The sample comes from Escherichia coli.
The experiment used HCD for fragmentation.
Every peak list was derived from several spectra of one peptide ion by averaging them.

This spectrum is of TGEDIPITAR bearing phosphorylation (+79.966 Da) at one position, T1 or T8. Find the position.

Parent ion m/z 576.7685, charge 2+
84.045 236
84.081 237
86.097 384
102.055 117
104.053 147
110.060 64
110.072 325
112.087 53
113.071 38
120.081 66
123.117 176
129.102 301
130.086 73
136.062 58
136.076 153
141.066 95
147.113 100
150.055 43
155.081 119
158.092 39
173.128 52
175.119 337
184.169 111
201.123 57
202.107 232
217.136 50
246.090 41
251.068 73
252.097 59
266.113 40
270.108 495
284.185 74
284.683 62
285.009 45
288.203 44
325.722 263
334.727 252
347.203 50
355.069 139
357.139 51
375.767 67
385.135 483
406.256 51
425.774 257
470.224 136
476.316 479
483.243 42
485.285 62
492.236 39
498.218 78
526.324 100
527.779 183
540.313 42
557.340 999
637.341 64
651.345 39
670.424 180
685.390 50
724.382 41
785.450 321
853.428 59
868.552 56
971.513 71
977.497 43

Evidence: y5 at 557.340, y6 at 670.424 and y7 at 785.450. Fits T1. Does not fit T8. It is on T1, making the peptide T[Phospho]GEDIPITAR.

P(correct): 99%
Peak identities:
* 84.05 = E-18 immonium
* 86.10 = L/I immonium
* 102.06 = E immonium
* 112.09 = R-17 immonium
* 141.07 = b2-98
* 158.09 = y1-17
* 175.12 = y1
* 270.11 = b3-98
* 347.20 = y3
* 385.14 = b4-98
* 498.22 = b5-98
* 527.78 = prec-98(2+)
* 540.31 = y5-17
* 557.34 = y5
* 670.42 = y6
* 785.45 = y7
* 971.51 = y9